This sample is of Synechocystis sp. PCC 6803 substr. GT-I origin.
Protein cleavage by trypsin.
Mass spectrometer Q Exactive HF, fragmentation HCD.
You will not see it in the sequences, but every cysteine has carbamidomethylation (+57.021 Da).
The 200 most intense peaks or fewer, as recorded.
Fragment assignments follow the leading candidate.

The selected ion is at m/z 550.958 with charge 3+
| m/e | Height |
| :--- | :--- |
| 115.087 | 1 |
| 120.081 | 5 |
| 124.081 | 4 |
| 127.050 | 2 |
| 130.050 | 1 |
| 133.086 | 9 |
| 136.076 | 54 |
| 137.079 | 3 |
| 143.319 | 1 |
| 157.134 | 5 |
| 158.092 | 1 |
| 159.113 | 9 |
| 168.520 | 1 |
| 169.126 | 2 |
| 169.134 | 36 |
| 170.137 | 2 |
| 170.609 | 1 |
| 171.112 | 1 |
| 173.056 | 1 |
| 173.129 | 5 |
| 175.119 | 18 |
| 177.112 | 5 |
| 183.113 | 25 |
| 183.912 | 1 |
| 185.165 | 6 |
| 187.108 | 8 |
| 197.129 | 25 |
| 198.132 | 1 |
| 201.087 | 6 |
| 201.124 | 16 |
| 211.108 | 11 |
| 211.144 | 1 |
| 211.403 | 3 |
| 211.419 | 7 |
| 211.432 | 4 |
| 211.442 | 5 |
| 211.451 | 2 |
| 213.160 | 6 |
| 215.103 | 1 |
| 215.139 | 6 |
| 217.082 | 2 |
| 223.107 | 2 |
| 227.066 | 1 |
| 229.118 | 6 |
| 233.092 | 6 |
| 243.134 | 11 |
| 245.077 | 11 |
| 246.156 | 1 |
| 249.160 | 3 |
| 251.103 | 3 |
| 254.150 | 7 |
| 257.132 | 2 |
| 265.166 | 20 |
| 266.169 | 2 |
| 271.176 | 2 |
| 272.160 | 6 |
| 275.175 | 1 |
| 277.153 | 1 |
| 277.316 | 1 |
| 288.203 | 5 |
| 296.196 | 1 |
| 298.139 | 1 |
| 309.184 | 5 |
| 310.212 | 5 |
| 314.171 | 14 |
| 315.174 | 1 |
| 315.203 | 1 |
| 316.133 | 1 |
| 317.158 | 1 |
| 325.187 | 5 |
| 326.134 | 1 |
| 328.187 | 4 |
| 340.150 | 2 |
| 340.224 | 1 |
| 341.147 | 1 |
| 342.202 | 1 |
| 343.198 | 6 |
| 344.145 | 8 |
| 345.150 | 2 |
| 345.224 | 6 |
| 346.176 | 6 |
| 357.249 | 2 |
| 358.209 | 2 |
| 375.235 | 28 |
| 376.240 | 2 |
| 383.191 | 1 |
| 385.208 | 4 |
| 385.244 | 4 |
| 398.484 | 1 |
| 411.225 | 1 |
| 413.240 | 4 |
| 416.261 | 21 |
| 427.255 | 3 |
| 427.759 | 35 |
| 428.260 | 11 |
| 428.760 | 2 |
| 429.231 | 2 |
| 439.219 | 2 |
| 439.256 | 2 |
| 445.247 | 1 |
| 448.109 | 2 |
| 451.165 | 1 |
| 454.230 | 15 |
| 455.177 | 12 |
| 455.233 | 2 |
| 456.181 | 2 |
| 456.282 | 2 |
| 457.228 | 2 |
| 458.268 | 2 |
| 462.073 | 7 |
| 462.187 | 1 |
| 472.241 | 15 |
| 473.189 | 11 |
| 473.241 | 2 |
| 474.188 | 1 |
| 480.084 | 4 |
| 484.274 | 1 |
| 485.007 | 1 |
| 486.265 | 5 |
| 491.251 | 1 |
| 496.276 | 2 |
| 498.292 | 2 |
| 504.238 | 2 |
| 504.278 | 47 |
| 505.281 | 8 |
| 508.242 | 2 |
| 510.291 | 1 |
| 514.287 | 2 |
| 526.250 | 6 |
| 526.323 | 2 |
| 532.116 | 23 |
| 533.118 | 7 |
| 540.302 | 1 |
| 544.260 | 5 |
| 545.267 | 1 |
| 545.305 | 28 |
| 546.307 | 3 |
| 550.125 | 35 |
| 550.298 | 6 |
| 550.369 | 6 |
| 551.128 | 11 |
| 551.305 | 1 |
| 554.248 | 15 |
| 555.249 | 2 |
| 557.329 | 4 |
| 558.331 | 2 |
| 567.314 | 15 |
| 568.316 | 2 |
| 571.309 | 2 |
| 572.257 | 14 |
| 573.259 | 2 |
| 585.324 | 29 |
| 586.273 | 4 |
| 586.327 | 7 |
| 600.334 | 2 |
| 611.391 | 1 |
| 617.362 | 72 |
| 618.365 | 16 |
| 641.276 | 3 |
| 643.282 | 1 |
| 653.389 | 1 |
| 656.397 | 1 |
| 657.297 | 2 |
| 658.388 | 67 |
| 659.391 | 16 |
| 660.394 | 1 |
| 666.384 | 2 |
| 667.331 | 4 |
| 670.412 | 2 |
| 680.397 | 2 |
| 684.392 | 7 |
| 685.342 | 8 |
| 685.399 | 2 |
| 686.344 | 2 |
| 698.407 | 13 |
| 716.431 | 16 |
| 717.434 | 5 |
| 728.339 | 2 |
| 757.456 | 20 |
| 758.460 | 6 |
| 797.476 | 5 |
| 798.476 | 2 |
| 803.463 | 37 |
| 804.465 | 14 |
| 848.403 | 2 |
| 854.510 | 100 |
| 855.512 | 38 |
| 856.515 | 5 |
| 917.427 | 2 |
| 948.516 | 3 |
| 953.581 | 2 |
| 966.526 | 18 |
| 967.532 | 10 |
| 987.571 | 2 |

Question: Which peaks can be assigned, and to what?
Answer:
  617.362 y5
  136.076 Imm-Y
  504.278 y4
  803.463 y7
  375.235 y3
  966.526 y8
  175.119 y1
  716.431 y6
  618.365 y5 iso1
  201.124 a2
  554.248 b5-H2O
  804.465 y7 iso1
  572.257 b5
  455.177 b4-H2O
  211.108 b2-H2O
  473.189 b4
  967.532 y8 iso1
  505.281 y4 iso1
  685.342 b6
  344.145 int VED
  229.118 b2
  717.434 y6 iso1
  544.260 a5
  486.265 y4-H2O
  309.184 y5 2+
  288.203 y2
  328.187 int DVL
  667.331 b6-H2O
  137.079 Imm-Y iso1
  948.516 y8-H2O
  340.150 b3-H2O
  686.344 b6 iso1
  573.259 b5 iso1
  917.427 b8-H2O
  358.209 y3-NH3
  376.240 y3 iso1
  345.150 int VED iso1
  456.181 b4-H2O iso1
  271.176 y2-NH3
  600.334 y5-NH3
  848.403 b7
  555.249 b5-H2O iso1
  457.228 int EDVL
  474.188 b4 iso1
  545.267 a5 iso1
  342.202 int VLE
  491.251 int DVLY
  326.134 int VED-H2O
  158.092 y1-NH3

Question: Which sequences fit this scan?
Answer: EVEDVLYSVLESIR (firm)
Likely interfering peptide: ISAIAELVPVLEAVAR [z=3] - y2 246.156, b3 272.160, y3 345.224, b4 385.244, y4 416.261, b5 456.282, y5 545.305, b6 585.324, y6 658.388, b7 698.407, y7 757.456, b8 797.476, y8 854.510, y9 953.581